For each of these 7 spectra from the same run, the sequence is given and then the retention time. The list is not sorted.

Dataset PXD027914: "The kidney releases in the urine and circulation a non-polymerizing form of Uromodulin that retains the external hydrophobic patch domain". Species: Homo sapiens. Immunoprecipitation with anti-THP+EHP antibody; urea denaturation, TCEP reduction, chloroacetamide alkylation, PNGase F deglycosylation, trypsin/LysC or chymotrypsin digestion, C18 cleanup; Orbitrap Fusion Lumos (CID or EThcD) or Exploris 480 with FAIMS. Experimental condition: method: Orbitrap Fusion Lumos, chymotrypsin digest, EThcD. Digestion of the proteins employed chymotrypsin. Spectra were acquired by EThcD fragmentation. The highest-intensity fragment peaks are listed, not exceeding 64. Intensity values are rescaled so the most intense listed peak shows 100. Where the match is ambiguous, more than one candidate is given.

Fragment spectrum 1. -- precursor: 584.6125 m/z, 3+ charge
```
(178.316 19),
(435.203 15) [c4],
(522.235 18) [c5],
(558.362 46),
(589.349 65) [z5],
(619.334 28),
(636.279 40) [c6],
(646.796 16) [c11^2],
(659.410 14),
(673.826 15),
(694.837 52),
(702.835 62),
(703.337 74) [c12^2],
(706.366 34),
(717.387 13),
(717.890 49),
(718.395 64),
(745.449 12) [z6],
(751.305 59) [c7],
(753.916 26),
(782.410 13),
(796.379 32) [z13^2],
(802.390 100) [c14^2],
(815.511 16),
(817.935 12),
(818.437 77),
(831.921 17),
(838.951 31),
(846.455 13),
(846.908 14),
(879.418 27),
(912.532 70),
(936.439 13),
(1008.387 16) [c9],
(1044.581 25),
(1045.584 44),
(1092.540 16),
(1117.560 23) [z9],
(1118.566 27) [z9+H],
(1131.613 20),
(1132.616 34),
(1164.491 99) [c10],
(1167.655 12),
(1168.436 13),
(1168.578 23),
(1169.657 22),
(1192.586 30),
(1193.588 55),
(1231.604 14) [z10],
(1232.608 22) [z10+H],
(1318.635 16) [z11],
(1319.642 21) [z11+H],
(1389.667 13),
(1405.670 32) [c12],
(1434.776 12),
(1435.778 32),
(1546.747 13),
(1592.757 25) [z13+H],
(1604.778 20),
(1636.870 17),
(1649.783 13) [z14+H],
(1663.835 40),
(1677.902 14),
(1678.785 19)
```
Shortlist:
1. SGLC[Carbamidomethyl]SNDC[Carbamidomethyl]PRKITPF (99%)
Retention time: 47.7 min

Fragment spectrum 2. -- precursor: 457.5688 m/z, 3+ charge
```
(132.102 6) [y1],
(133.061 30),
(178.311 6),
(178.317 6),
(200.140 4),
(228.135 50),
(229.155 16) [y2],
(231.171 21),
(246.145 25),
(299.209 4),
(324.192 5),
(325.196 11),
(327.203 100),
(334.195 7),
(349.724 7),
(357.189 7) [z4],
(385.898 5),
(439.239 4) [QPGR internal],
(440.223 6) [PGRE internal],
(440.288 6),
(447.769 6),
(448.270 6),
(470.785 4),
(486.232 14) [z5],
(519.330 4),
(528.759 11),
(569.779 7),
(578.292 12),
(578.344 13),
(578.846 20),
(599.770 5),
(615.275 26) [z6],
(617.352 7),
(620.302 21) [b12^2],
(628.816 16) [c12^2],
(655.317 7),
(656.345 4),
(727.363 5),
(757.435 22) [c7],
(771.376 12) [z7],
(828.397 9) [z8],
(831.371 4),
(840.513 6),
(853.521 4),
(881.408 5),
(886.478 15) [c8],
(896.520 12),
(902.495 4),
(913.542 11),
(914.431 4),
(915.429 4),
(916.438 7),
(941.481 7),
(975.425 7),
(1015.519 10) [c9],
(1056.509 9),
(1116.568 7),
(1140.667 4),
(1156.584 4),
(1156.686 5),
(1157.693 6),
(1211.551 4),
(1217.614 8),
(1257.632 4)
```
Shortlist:
1. LSTQPGREEGSPL (99%)
Retention time: 37.2 min

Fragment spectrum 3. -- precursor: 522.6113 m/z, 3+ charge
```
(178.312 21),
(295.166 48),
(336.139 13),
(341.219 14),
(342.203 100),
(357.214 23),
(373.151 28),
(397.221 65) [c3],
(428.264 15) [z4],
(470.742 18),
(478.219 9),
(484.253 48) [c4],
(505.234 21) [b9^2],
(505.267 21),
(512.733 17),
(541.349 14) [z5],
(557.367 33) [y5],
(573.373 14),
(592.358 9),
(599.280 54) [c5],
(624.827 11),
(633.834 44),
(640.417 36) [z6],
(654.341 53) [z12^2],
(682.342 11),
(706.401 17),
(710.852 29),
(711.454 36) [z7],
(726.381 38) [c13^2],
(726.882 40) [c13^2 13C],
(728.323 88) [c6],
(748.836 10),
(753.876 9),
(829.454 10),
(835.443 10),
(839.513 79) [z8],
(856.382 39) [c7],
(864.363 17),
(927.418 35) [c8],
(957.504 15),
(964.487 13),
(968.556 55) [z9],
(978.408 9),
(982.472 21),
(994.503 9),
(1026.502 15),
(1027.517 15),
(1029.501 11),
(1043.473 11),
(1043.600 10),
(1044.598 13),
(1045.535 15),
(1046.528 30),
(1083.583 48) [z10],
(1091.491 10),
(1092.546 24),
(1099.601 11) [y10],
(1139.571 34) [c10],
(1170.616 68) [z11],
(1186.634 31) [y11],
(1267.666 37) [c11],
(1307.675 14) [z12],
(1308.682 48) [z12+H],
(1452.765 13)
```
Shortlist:
1. LEHSDEQAVIKSPL (99%)
Retention time: 44.9 min

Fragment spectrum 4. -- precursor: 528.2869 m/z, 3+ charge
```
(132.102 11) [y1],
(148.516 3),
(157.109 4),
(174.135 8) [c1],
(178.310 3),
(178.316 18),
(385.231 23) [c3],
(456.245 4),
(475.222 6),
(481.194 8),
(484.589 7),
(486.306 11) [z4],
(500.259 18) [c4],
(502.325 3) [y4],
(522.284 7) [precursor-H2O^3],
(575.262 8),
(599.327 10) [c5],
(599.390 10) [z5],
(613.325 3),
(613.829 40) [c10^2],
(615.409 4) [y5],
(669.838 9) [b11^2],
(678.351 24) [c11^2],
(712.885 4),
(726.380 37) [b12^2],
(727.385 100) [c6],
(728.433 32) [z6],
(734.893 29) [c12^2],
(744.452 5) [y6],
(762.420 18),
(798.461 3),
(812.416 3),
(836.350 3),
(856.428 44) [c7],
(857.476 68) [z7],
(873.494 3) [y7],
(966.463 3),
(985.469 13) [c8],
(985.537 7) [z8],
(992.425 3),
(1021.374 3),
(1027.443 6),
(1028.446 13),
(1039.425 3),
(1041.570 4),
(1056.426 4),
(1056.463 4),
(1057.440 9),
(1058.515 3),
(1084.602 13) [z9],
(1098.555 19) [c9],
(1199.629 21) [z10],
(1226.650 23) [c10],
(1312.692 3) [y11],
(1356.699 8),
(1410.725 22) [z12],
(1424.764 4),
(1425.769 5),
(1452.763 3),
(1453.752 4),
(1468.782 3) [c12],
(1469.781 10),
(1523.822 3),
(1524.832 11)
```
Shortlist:
1. RNPDVQEEIKEIL (99%)
Retention time: 90.6 min

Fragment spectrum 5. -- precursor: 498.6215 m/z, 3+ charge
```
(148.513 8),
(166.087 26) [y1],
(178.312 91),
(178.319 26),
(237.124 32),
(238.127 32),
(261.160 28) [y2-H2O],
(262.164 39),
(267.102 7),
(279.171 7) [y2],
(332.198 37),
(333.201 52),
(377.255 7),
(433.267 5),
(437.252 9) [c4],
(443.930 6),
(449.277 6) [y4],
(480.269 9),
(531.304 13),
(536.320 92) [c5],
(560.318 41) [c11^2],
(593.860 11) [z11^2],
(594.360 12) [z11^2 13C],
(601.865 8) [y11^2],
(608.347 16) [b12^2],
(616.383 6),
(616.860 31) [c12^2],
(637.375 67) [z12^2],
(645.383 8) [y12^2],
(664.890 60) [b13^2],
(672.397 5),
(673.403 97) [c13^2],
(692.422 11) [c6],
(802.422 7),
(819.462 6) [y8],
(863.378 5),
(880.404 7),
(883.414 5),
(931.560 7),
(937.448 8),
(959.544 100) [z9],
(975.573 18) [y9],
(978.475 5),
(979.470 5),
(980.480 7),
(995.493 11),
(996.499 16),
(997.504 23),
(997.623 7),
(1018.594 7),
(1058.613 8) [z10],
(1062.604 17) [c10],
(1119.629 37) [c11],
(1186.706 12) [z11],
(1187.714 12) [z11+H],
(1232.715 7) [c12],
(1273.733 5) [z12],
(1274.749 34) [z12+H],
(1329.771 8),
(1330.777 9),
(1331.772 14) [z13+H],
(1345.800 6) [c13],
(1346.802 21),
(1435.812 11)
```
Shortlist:
1. FGSKVRSPVSGILF (99%)
Retention time: 82.9 min

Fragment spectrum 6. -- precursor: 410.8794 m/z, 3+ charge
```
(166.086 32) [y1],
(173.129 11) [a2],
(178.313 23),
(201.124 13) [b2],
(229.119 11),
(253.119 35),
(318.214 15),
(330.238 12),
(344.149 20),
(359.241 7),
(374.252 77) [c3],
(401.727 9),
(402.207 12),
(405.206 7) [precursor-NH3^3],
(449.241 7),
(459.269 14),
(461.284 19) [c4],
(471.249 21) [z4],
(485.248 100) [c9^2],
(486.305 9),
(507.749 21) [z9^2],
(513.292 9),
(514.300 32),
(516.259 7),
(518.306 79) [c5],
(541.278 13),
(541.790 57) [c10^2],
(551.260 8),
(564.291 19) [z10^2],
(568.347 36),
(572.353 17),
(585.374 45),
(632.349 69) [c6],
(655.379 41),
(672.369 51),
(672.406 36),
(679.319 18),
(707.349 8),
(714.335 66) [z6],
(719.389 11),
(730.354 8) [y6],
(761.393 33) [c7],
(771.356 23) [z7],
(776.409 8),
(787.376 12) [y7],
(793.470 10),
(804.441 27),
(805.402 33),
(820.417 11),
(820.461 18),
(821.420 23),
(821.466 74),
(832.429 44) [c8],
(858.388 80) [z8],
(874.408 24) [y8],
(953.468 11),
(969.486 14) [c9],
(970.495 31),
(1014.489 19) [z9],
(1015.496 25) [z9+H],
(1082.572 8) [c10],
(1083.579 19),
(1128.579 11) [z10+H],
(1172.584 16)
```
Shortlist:
1. SIRSGNEAHLF (99%)
Retention time: 24.5 min

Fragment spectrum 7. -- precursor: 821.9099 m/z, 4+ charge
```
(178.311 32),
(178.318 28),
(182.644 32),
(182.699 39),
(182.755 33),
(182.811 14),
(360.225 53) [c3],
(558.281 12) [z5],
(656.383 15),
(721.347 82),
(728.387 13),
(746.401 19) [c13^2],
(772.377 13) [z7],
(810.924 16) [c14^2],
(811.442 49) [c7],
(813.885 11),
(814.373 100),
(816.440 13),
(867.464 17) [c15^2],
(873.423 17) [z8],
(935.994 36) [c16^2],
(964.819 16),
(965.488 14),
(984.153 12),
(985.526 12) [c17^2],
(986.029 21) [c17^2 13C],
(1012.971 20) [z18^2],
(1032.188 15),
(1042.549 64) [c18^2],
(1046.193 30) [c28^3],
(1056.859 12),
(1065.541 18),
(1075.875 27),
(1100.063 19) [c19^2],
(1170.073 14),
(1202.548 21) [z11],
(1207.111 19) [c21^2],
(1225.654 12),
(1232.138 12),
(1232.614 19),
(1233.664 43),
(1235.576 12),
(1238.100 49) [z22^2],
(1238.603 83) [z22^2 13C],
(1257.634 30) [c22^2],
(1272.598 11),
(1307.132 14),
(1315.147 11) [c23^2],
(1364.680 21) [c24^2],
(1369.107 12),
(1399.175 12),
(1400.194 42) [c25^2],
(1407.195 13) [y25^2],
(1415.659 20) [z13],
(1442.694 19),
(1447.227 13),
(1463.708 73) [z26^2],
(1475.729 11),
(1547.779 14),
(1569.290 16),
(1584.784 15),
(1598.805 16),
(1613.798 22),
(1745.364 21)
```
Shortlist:
1. TIQEKGHHILSETELHVNDVDTDVAHISF (99%)
Retention time: 95.8 min